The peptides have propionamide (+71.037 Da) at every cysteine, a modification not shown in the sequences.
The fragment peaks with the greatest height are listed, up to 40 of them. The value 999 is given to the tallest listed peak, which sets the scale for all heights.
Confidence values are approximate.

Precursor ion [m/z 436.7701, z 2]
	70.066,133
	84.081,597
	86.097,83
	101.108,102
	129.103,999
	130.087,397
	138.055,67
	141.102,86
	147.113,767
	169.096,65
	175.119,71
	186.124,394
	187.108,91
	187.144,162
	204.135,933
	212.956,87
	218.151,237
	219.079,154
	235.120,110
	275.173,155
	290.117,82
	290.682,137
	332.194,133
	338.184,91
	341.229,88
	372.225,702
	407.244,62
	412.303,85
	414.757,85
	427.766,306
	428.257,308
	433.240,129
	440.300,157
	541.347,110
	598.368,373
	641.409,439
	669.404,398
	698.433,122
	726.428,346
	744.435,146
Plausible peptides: {"RALVTGAGK": "99%"}
Molecular formula: C37H69N13O11; Precursor mass error: +1.9 ppm; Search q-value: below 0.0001
Fragment matches:
| m/z | ion |
|---|---|
| 84.081 | K-NH3 immonium |
| 86.097 | L/I immonium |
| 101.108 | K immonium |
| 129.103 | y1-H2O |
| 130.087 | y1-NH3 |
| 147.113 | y1 |
| 186.124 | y2-H2O |
| 187.108 | y2-NH3 |
| 204.135 | y2 |
| 275.173 | y3 |
| 290.682 | b6-H2O(2+) |
| 332.194 | y4 |
| 341.229 | b3 |
| 412.303 | a4 |
| 427.766 | parent-H2O(2+) |
| 428.257 | parent-NH3(2+) |
| 433.240 | y5 |
| 440.300 | b4 |
| 541.347 | b5 |
| 598.368 | b6 |
| 641.409 | a7 |
| 669.404 | b7 |
| 698.433 | a8 |
| 726.428 | b8 |

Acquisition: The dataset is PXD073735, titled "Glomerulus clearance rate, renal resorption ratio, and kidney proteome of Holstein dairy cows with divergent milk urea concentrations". Sampled organism(s): Bos taurus. The sample: strain: German Holstein; material: kidney cortex and medulla; medium: total mixed ration, 15% crude protein. Proteolysis: trypsin. The instrument in this experiment was Q Exactive HF.